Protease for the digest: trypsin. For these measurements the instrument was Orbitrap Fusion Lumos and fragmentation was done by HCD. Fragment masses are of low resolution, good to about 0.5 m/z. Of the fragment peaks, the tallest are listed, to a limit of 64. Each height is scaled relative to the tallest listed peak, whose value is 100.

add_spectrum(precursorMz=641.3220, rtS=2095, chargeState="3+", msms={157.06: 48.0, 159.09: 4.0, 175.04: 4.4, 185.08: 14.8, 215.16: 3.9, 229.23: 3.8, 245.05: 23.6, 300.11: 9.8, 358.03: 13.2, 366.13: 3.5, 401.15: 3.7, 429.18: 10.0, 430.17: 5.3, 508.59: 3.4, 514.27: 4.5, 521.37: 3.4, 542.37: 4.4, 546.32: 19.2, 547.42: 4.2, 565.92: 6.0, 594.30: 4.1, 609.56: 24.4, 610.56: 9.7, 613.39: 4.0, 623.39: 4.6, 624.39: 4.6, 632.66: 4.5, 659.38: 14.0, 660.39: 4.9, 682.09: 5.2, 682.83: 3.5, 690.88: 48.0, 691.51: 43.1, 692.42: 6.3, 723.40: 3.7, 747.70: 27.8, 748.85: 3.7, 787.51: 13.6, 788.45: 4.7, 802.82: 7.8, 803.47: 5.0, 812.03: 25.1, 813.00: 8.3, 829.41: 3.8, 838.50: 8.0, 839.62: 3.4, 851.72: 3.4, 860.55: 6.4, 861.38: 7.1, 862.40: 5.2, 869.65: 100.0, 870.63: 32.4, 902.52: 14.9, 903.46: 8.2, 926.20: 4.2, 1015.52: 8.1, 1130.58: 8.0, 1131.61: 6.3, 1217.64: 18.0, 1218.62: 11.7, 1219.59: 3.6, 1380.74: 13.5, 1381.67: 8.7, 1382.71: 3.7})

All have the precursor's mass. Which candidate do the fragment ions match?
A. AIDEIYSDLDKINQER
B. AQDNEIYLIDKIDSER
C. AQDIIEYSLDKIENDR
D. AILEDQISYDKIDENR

A. Looking at matched b and y ions, we get 22 for A, 6 for B, 6 for C and 10 for D.

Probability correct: 99%
What each peak is: {"869.65": "y14^2+", "690.88": "y11^2+", "157.06": "a2 or y1-H2O", "747.70": "y12^2+", "812.03": "y13^2+", "609.56": "y10^2+", "546.32": "y4", "1217.64": "y10", "902.52": "y7", "185.08": "b2", "659.38": "y5", "787.51": "y6", "1380.74": "y11", "1218.62": "y10 iso1", "429.18": "b4", "300.11": "b3", "1381.67": "y11 iso1", "903.46": "y7 iso1", "1015.52": "y8", "1130.58": "y9", "860.55": "y14-H2O^2+", "1131.61": "y9 iso1", "565.92": "y9^2+", "660.39": "y5 iso1", "788.45": "y6 iso1", "623.39": "b11-H2O^2+", "514.27": "a5", "542.37": "b5", "175.04": "y1", "547.42": "y4 iso1", "926.20": "y15^2+", "508.59": "y8^2+"}